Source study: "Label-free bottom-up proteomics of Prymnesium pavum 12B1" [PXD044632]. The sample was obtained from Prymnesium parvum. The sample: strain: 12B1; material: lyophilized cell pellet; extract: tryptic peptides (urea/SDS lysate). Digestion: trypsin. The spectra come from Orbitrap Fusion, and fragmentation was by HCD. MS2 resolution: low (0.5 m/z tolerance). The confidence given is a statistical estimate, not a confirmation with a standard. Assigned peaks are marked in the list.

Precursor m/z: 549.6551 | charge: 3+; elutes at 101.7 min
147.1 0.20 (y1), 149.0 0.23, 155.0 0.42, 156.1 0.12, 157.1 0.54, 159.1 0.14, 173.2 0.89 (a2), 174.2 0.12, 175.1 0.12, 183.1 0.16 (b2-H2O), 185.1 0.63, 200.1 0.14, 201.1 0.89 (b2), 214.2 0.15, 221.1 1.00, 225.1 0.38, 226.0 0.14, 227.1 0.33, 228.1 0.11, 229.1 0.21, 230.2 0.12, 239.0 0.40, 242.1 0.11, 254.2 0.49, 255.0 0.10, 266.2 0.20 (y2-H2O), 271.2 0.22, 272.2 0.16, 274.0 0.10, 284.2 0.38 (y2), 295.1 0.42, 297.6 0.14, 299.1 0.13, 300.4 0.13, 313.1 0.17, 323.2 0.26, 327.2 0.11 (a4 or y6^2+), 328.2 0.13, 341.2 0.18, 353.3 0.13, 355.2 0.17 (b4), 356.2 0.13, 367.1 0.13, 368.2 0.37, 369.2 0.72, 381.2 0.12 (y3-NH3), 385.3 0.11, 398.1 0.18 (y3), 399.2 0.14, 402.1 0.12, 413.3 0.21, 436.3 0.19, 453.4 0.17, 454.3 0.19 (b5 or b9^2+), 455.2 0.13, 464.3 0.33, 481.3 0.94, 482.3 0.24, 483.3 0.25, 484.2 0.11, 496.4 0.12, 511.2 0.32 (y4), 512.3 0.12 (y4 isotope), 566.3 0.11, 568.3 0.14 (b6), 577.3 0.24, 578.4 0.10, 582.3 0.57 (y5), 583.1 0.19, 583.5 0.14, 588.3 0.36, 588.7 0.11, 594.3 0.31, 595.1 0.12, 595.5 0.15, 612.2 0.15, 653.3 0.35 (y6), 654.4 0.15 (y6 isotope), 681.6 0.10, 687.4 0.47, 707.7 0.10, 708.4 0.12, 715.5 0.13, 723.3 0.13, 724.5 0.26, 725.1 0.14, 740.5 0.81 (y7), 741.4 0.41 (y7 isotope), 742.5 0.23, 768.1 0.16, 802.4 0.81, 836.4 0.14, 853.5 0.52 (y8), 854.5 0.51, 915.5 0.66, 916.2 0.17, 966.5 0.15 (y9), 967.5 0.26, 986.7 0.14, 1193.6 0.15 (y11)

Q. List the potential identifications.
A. ISPGVNLLLSAALNHK [99%]

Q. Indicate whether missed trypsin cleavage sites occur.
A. None were missed.

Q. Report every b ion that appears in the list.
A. b2, b4 and b6.

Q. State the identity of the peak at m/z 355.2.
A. That's b4 at m/z 355.2, in other words the first 4 residues (ISPG), charge 1+.